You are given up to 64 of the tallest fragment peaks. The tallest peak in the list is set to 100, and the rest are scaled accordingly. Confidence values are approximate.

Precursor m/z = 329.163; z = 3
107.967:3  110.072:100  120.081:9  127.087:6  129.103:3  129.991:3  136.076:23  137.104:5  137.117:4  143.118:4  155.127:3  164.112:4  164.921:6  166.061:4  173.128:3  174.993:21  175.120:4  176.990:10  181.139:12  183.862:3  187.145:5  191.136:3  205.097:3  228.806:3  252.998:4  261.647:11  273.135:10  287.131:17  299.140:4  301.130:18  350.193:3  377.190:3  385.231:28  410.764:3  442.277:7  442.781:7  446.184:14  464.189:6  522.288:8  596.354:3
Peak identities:
| m/z | ion |
|---|---|
| 110.072 | immonium H |
| 120.081 | immonium F |
| 136.076 | immonium Y |
| 164.112 | y1-NH3 |
| 181.139 | y1 |
| 205.097 | internal-GF |
| 261.647 | y4²⁺ |
| 273.135 | a2 |
| 301.130 | b2 |
| 385.231 | y3 |
| 446.184 | b3-H2O |
| 464.189 | b3 |
| 522.288 | y4 |
Proposed peptides:
- HYYHGFR[Label:13C(6)]: very likely, 90%
Mods: a heavy SILAC label on R7; Formula: C41[13C]6H58N14O10; Theoretical neutral mass: 984.4662 Da; Explained intensity: 63%; Bond coverage: 4 of 6; Precursor neutral mass: 984.467 Da; Stretches of unproven order: H1-Y2, G5-F6

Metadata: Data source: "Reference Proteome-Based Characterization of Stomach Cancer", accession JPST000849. Derived from Homo sapiens. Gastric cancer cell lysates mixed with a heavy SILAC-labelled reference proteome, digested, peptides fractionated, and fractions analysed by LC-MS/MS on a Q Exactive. Sample conditions: strain: SNU-1; material: cells; health: stomach cancer; fraction: fraction 7. Proteins were cut into peptides with trypsin. The mass spectrometer used was Q Exactive, with HCD as the fragmentation method.